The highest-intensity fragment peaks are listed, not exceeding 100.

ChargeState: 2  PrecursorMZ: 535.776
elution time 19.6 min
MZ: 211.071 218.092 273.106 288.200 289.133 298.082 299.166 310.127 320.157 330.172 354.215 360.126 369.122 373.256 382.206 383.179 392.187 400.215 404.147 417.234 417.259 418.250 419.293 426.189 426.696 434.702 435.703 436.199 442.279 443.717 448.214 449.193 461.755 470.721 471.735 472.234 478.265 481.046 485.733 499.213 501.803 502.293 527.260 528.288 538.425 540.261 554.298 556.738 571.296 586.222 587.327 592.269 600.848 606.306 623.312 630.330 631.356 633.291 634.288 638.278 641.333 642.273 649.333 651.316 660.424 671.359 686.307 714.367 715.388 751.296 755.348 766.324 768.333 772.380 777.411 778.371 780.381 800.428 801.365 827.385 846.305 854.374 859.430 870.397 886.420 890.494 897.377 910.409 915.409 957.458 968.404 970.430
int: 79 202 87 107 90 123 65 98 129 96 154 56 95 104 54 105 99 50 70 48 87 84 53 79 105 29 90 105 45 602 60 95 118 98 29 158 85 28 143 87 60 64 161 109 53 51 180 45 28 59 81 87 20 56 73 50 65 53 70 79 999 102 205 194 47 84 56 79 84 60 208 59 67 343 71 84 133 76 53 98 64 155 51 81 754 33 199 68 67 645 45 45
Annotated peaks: {"288.20": "y(2) +LR", "554.30": "y(4) +HE", "641.33": "y(5) +S", "772.38": "y(6) +M", "886.42": "y(7) +N", "443.72": "y(7)++", "957.46": "y(8) +A", "299.17": "b(3) +LAN", "400.22": "y(3)-NH3", "755.35": "y(6)-NH3", "434.70": "y(7)-H2O++", "470.72": "y(8)-NH3++", "766.32": "b(7)-NH3", "527.26": "parent-NH3++"}
Leading candidate: LANMSHELR
Estimated probability: 50%
Other possibilities: LANMSHEIR - 50%
I/L variants: identical fragment masses.
Measured neutral mass: 1069.537 Da

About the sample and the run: The sample was prepared from Caulobacter vibrioides NA1000. Recorded for this sample: strain: NA1000; material: whole cells. Proteolysis was carried out with trypsin. Instrument for these spectra: timsTOF Pro.